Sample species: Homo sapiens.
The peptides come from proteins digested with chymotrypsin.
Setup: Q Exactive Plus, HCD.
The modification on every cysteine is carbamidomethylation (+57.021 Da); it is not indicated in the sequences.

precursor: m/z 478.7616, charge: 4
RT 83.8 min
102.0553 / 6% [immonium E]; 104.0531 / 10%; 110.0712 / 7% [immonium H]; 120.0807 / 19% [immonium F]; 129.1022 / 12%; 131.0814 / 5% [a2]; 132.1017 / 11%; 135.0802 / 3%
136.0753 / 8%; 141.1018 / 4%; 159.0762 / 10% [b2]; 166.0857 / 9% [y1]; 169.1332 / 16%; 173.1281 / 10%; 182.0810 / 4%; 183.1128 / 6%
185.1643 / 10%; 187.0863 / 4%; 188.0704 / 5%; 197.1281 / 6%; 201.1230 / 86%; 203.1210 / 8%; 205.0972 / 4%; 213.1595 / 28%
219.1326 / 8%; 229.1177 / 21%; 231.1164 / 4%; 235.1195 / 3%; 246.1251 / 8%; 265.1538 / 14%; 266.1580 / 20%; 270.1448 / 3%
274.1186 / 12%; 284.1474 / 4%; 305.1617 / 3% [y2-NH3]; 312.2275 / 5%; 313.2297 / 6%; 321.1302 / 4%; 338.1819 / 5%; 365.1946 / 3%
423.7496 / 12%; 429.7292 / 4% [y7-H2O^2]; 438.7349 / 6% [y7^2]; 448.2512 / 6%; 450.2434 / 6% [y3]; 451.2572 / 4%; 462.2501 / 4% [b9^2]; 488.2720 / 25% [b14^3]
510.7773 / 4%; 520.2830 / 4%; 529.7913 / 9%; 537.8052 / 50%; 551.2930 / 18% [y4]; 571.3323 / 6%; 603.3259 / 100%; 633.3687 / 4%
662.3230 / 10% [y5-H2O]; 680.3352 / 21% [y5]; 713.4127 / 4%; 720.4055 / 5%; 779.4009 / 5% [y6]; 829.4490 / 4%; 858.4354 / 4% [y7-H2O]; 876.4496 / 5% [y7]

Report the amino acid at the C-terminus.
Phenylalanine, symbol F.

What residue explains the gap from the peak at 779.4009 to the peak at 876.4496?
Peak-to-peak difference 97.0487; matches proline (P), residue mass 97.0528.

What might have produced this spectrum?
{"TGSADIKHLLPVETQRF": "99%"}

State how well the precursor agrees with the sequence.
The error is -2.1 ppm, given a calculated m/z of 478.7626.

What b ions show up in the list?
b2, b9 and b14.

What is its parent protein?
Cytoplasmic dynein 1 heavy chain 1 (DYNC1H1, Q14204), residues 1552 to 1568.

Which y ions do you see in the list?
y1, y3, y4, y5, y6 and y7.